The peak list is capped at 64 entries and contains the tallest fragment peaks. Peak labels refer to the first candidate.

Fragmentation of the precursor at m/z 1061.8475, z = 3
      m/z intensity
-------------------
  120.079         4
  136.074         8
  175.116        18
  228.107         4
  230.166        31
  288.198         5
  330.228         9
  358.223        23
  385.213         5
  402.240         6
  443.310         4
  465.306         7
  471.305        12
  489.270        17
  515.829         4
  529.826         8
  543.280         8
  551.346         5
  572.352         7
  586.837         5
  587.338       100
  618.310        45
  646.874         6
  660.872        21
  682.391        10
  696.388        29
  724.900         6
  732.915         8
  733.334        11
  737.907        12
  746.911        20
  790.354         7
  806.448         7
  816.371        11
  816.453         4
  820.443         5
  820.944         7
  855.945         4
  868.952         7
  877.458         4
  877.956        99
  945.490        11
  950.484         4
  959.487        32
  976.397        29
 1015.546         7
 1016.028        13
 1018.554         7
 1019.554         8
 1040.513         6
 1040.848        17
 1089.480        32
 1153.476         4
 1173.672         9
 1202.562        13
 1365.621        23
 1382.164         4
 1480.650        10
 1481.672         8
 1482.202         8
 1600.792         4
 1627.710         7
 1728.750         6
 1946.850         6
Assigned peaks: F immonium 120.079, Y immonium 136.074, y1+ 175.116, whole tag 230.166, y2+ 288.198, a1+ 330.228, b1+ 358.223, y3-NH3+ 385.213, y3+ 402.240, a2+ 443.310, b4++ 465.306, b2+ 471.305, y4+ 489.270, b5++ 529.826, b3+ 572.352, b6++ 587.338, y5+ 618.310, b7++ 660.872, b8++ 696.388, y6+ 733.334, b9-H2O++ 737.907, b9++ 746.911, y7-CH4SO+ 816.371, b10++ 820.443, b10++ isotope 820.944, b11-H2O++ 868.952, b11++ 877.956, b12-H2O++ 950.484, b12++ 959.487, y8-CH4SO+ 976.397, b13++ 1016.028, prec-CH4SO+++ 1040.513, prec-CH4SO+++ isotope 1040.848, y9-CH4SO+ 1089.480, y9+ 1153.476, b6+ 1173.672, y10-CH4SO+ 1202.562, y11-CH4SO+ 1365.621, y12-CH4SO+ 1480.650, y13-CH4SO+ 1627.710, y14-CH4SO+ 1728.750
Assignment: [TMT6plex]-QITK[TMT6plex]EDFATFDYILC[Carbamidomethyl]M[Oxidation]DESNLR
Match probability: 99%
Next best: none
PTMs: a TMT 6/10/11-plex tag on the N-terminus, a TMT 6/10/11-plex tag on K4, carbamidomethylation on C15 and oxidation on M16; Monoisotopic mass: 3182.5670 Da; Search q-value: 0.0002; Protein match: Low molecular weight phosphotyrosine protein phosphatase (Acp1, Q9D358); Organism: Mus musculus; Order taken from the database: L14-M16

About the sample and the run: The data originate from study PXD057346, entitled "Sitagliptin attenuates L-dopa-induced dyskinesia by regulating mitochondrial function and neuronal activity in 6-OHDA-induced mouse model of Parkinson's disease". Sample from Mus musculus. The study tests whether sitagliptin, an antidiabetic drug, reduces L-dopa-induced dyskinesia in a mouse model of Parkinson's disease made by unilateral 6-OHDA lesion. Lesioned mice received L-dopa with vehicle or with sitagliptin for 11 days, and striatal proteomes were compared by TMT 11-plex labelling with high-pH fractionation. Experimental condition: run type: fraction series; material: striatum; mixed conditions: vehicle + L-dopa and sitagliptin + L-dopa; fraction: fraction 03. Digestion of the proteins employed trypsin. Peptides were fragmented with HCD and the spectra were recorded on Orbitrap Exploris 240.